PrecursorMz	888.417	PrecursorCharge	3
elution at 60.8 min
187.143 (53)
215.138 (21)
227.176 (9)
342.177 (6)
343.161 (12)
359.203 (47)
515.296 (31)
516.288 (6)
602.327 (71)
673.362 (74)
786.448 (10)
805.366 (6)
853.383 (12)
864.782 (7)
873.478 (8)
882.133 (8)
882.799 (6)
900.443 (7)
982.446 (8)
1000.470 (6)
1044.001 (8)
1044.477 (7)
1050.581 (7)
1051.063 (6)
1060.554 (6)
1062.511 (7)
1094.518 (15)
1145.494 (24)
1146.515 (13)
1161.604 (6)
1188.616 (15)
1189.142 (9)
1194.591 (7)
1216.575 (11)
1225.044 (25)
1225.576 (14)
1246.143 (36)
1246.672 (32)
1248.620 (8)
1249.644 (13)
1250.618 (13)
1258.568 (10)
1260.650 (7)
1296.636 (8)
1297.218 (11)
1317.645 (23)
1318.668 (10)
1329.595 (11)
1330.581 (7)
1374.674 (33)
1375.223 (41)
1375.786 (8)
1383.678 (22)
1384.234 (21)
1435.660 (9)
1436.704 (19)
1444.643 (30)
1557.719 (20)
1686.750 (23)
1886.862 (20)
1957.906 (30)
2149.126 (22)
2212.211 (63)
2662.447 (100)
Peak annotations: {"853.383": "y_7", "1145.494": "y_9 +YE", "1258.568": "y_10 +L", "1329.595": "y_11 +A", "1444.643": "y_12 +D", "1557.719": "y_13 +I", "1686.750": "y_14 +E", "900.443": "y_15++ +L", "1886.862": "y_16 +S", "1957.906": "y_17 +A", "1044.001": "y_18++ +E", "1094.518": "y_19++ +T", "1225.044": "y_22++ +SSS", "215.138": "b_2 +TL", "187.143": "a_2"}
Leading candidate: TLSSSTEASLEIDALYEGHDFYSK (0.99)
Mods: none
Molecular formula: C117H175N27O44
Calculated mass: 2662.2286 Da
Matched intensity: 25%
Source protein: Heat shock protein 68 (Hsp68, O97125)
Location: 271-294
Order not fixed by the main ion series: T1-L2, Y16-E17, G18-K24

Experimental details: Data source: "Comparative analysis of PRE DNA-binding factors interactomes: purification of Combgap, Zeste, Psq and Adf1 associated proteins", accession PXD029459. The origin of the sample is Drosophila melanogaster. Conditions of this sample: strain: S2 cells; material: nuclear extract; extract: immunoprecipitation eluate. Enzymatic digestion was performed using trypsin. Instrument = Orbitrap Fusion Lumos.